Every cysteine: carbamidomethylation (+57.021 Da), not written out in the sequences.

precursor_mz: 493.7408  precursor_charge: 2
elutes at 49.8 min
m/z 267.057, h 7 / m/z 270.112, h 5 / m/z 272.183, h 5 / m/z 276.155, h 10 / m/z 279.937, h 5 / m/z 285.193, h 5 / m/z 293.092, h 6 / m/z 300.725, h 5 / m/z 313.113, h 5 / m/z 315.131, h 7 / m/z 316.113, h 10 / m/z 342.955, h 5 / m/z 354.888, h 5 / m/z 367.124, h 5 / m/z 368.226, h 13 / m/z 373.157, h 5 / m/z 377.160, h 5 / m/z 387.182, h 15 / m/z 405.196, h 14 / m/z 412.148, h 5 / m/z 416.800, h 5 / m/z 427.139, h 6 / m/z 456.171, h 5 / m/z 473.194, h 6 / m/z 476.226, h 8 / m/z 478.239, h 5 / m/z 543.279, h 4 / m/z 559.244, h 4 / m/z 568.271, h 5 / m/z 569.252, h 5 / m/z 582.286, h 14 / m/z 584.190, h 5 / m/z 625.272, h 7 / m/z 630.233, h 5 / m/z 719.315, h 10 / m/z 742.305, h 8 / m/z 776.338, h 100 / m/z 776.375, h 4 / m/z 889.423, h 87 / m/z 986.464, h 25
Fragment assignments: 276.155 y2 +EK | 405.196 y3 +E | 719.315 y6 +QDA | 776.338 y7 +G | 889.423 y8 +L | 582.286 b6 | 387.182 y3-H2O | 315.131 QDA internal | 316.113 DAE internal
Ranking:
1) PLGQDAEEK | 99%
Cleavages seen: 5 of 8 | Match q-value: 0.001 | Protein match: Mitochondrial adenyl nucleotide antiporter SLC25A24 (SLC25A24, A5PJZ1) | Protein's organism: Bos taurus | Termini: one end was not made by the enzyme | Order not fixed by the main ion series: Q4-A6, E8-K9

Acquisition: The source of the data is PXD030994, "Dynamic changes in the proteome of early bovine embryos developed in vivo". The origin of the sample is Bos taurus. Embryo pools lysed, reduced, alkylated and Trypsin/LysC digested with PreOmics iST kit; one embryo-equivalent (~300 ng) on Aurora C18 nanoLC column, 120 min gradient, timsTOF Pro DDA-PASEF; spectral counting quantification. Sample conditions: strain: Holstein (donor dams); material: pooled embryos; setting: developed in vivo; time: 8-12 cell stage. Proteins were digested with trypsin. The spectra were recorded on timsTOF Pro.